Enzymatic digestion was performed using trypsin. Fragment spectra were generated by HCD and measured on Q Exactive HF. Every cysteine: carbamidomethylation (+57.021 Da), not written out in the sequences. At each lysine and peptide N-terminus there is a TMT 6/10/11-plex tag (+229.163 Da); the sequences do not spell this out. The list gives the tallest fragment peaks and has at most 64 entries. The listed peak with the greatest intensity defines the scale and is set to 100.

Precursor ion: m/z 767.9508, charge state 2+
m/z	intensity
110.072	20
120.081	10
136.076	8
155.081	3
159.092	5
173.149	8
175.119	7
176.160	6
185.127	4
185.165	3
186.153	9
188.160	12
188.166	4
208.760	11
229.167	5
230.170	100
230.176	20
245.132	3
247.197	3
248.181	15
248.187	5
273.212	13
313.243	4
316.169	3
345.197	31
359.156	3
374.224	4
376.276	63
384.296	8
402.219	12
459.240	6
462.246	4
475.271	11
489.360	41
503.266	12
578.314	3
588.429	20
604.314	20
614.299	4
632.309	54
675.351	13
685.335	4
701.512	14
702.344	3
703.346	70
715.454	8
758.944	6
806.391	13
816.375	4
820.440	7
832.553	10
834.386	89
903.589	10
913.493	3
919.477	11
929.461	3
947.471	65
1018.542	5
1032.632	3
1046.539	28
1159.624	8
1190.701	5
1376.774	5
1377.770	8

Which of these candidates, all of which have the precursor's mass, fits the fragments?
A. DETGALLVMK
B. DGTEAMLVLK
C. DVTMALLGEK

The answer is B.

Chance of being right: 0.99
Assigned peaks: 230.170 = whole tag; 834.386 = b6+; 703.346 = b5+; 947.471 = b7+; 376.276 = y1+; 632.309 = b4+; 489.360 = y2+; 345.197 = b1+; 1046.539 = b8+; 588.429 = y3+; 604.314 = a4+; 701.512 = y4+; 806.391 = a6+; 675.351 = a5+; 503.266 = b3+; 402.219 = b2+; 919.477 = a7+; 475.271 = a3+; 903.589 = y6+; 832.553 = y5+; 1159.624 = b9+; 758.944 = parent-H2O++; 1190.701 = y9+; 1018.542 = a8+; 374.224 = a2+; 685.335 = b5-H2O+; 614.299 = b4-H2O+; 816.375 = b6-H2O+; 245.132 = internal ML; 929.461 = b7-H2O+; 316.169 = internal AML; 359.156 = internal GTEA; 1032.632 = y7+